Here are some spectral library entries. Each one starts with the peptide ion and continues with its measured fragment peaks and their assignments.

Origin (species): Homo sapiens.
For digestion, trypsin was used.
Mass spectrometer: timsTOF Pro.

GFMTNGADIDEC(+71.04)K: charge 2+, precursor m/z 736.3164
#1 233.163(8)
#2 234.168(11)
#3 321.163(28) y2
#4 390.206(14)
#5 392.162(13)
#6 411.156(13)
#7 419.174(16) b4-H2O
#8 430.171(8)
#9 432.184(11) y3-H2O
#10 437.186(10) b4
#11 480.260(8)
#12 488.200(10)
#13 518.227(7) y9^2
#14 527.255(8)
#15 534.211(15) b5-NH3
#16 534.298(12)
#17 538.228(8)
#18 559.744(10) y10-H2O^2
#19 560.268(9)
#20 565.227(61) y4
#21 590.226(7)
#22 591.229(20) b6-NH3
#23 596.763(8)
#24 617.301(21)
#25 623.314(10)
#26 634.773(7)
#27 648.277(8)
#28 648.320(14)
#29 662.269(8) b7-NH3
#30 663.268(8)
#31 678.312(29) y5
#32 687.329(8)
#33 697.276(8)
#34 728.374(23)
#35 764.357(11)
#36 793.337(68) y6
#37 834.412(18)
#38 834.431(7)
#39 842.350(10)
#40 864.383(38) y7
#41 866.389(20)
#42 889.400(7) b9-H2O
#43 903.372(10) y8-H2O
#44 921.392(100) y8
#45 941.414(8)
#46 947.492(8)
#47 965.433(8)
#48 1002.388(8)
#49 1018.410(14) y9-NH3
#50 1035.439(90) y9
#51 1081.473(10)
#52 1118.486(9) y10-H2O
#53 1119.453(18) y10-NH3
#54 1136.486(99) y10
#55 1191.488(11)
#56 1210.509(35)
#57 1232.497(12)
#58 1249.513(34) y11-H2O
#59 1267.517(21) y11
#60 1405.596(8)
#61 1452.677(11)
#62 1454.596(15)
#63 1470.670(60)
#64 1470.794(8)
Confidence: 0.99

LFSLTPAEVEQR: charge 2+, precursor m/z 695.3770
#1 233.166(3) a2
#2 262.161(2)
#3 302.171(5) internal SLT
#4 330.179(4) b3-H2O
#5 348.193(7) b3
#6 411.173(2)
#7 413.227(3)
#8 415.272(3)
#9 431.225(3)
#10 432.212(2) y3
#11 432.230(3)
#12 436.234(4)
#13 437.232(3)
#14 443.269(2) b4-H2O
#15 449.238(3) internal FSLT
#16 456.234(2) y8-H2O^2
#17 461.276(2) b4
#18 499.290(3)
#19 500.271(2)
#20 531.286(6) y4
#21 535.259(6)
#22 549.314(7)
#23 562.323(3) b5
#24 571.269(2)
#25 572.253(2)
#26 635.314(6)
#27 638.322(4)
#28 649.386(3)
#29 660.331(3) y5
#30 661.323(3)
#31 662.863(3)
#32 667.310(2)
#33 686.357(3) prec-H2O^2
#34 686.864(6) prec-NH3^2
#35 709.399(4)
#36 715.446(2)
#37 717.351(3)
#38 731.371(8) y6
#39 762.416(4)
#40 809.397(2)
#41 811.393(4) y7-NH3
#42 822.483(3)
#43 828.420(100) y7
#44 828.428(7)
#45 874.506(2)
#46 891.466(3)
#47 892.467(9)
#48 929.472(30) y8
#49 929.550(2)
#50 962.539(3)
#51 973.549(8)
#52 1004.543(3)
#53 1005.549(3)
#54 1030.594(3)
#55 1042.557(9) y9
#56 1048.526(2)
#57 1086.627(5)
#58 1111.576(5) y10-H2O
#59 1129.582(29) y10
#60 1147.555(3)
#61 1165.586(9)
#62 1258.650(5) y11-H2O
#63 1276.672(3) y11
#64 1389.750(8)
Confidence: 0.99

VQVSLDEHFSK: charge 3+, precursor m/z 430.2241
#1 228.137(5) b2
#2 229.127(6)
#3 249.102(12)
#4 268.110(5)
#5 285.137(13) internal HF
#6 327.144(6)
#7 357.177(10)
#8 381.215(37) y3
#9 382.137(23) internal DEH
#10 382.180(5)
#11 419.246(8)
#12 424.192(6)
#13 438.222(5) y7^2
#14 438.722(8)
#15 449.216(7)
#16 472.727(8) y8-H2O^2
#17 495.215(9)
#18 495.235(7)
#19 500.272(5)
#20 501.207(14) internal EHFS
#21 501.223(5)
#22 504.285(9)
#23 507.267(5)
#24 518.274(31) y4
#25 525.270(13)
#26 528.278(7)
#27 529.206(15) internal DEHF
#28 531.771(7)
#29 549.343(5)
#30 554.261(10)
#31 555.259(23)
#32 564.237(5)
#33 577.286(7)
#34 582.250(37)
#35 586.288(10) y10-H2O^2
#36 586.787(16) y10-NH3^2
#37 597.263(6)
#38 614.295(7)
#39 629.307(15) y5-H2O
#40 642.292(14)
#41 646.319(6)
#42 647.319(46) y5
#43 652.328(7)
#44 652.352(11)
#45 654.297(5)
#46 669.369(21)
#47 669.393(8)
#48 671.342(6)
#49 682.329(6)
#50 683.324(7)
#51 701.325(14)
#52 729.318(12)
#53 730.348(5)
#54 744.332(29) y6-H2O
#55 744.385(5)
#56 762.341(100) y6
#57 763.367(6)
#58 788.353(9)
#59 791.364(10)
#60 817.356(6)
#61 875.421(61) y7
#62 885.420(6)
#63 944.447(10) y8-H2O
#64 962.458(78) y8
Confidence: 0.99